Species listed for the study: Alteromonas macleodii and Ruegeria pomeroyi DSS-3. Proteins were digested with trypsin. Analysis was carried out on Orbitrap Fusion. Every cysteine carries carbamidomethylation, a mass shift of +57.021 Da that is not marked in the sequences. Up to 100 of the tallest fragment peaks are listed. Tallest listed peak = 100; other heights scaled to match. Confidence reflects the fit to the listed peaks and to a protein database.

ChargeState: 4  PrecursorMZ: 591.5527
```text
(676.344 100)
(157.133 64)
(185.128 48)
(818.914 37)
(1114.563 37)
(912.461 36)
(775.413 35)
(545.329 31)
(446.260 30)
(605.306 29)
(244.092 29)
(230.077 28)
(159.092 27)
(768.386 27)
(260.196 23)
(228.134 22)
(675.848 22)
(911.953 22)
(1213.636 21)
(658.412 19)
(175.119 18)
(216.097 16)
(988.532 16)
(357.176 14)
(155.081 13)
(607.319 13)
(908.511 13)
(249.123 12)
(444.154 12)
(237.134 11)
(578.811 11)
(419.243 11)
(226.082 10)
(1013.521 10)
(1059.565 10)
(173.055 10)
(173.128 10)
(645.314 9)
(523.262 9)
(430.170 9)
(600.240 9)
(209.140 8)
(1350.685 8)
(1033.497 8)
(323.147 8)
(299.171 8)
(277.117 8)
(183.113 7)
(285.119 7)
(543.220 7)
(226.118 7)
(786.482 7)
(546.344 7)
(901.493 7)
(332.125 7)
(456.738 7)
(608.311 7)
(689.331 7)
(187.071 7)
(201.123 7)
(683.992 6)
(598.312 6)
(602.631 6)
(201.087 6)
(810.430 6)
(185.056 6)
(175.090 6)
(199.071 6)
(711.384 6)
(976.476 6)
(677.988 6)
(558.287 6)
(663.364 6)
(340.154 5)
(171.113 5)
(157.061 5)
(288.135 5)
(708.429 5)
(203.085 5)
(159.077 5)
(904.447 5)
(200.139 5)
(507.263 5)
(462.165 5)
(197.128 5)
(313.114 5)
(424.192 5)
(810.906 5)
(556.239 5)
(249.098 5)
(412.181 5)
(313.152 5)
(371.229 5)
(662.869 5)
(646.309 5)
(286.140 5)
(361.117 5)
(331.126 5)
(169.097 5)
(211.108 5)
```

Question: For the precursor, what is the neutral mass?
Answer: A neutral mass of 2362.182 Da follows from (m/z − 1.00728) × 4.

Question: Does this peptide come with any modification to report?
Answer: No reportable modification.

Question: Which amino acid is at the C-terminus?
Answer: The residue is arginine (R).

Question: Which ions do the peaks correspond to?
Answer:
- y1, 175.119
- y3, 419.243
- y5, 605.306
- y6, 676.344
- y7, 775.413
- y8, 912.461
- y8 2+, 456.738
- y9 2+, 507.263
- y10, 1114.563
- y11, 1213.636
- y11 2+, 607.319
- y14 2+, 768.386
- y15 2+, 818.914
- y16 2+, 911.953
- y16 3+, 608.311
- y17 2+, 976.476
- y18 2+, 1033.497
- y18 3+, 689.331
- b2, 185.128
- b12, 1350.685
- b12 2+, 675.848
- y11-H2O 2+, 598.312
- a2, 157.133
- int(TG), 159.077
- int(VA), 171.113
- int(VT-CO), 173.128
- int(VT-H2O), 183.113
- int(GE), 187.071
- int(IN-CO), 200.139
- int(VT), 201.123
- int(HV-CO), 209.140
- int(NE-CO), 216.097
- int(NE-H2O), 226.082
- int(IN), 228.134
- int(HV), 237.134
- int(NE), 244.092
- int(WT), 288.135
- int(AIN), 299.171
- int(GQH), 323.147
- int(INE), 357.176
- int(TGQH), 424.192
- int(NEW), 430.170
- immonium W, 159.092

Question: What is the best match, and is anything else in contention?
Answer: LAINEWTGQHVTTHVAGEMLR
How sure: 99%
Further peaks fit a co-eluting peptide: DGGMTVGPASDQLVGELK [z=3] - b2 173.055, b3 230.077, y2 260.196, b4 361.117, y4 446.260, b5 462.165, y5 545.329, y6 658.412, y8 901.493, y9 988.532, y10 1059.565